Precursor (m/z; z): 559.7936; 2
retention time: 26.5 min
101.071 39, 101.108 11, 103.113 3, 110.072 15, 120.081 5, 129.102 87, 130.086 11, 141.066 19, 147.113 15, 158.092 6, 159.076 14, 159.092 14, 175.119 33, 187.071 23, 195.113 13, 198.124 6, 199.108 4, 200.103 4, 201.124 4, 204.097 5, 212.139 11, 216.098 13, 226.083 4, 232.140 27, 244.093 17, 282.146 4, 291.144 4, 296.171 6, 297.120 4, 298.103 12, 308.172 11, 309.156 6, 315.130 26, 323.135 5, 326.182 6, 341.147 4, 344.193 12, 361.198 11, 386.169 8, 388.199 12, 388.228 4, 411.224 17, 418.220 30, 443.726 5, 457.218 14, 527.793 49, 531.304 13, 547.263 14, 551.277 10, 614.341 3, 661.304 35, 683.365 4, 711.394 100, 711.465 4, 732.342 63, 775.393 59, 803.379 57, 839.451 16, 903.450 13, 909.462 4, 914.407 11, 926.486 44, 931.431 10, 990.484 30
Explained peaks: y6-CH4SO 711.394, y6 775.393, precursor-CH4SO(2+) 527.793, y8-CH4SO 926.486, Imm-Q 101.071, y1 175.119, y8 990.484, y7-CH4SO 839.451, Imm-W 159.092, y7 903.450, y4 531.304, b3 344.193, y6(2+) 388.199, y2 361.198, a1 101.108, precursor-NH3(2+) 551.277, y1-NH3 158.092, b3-H2O 326.182, b2-H2O 198.124, b2-NH3 199.108, y5-CH4SO 614.341
Suggested sequence: KSQPM[Oxidation]GLWR, probability 0.70; or anything else, probability 0.30

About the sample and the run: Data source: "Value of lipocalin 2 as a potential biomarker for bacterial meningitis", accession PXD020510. Origin (species): Homo sapiens. Sample details: material: cerebrospinal fluid. The enzyme used for digestion was trypsin. Instrument used: Q Exactive HF.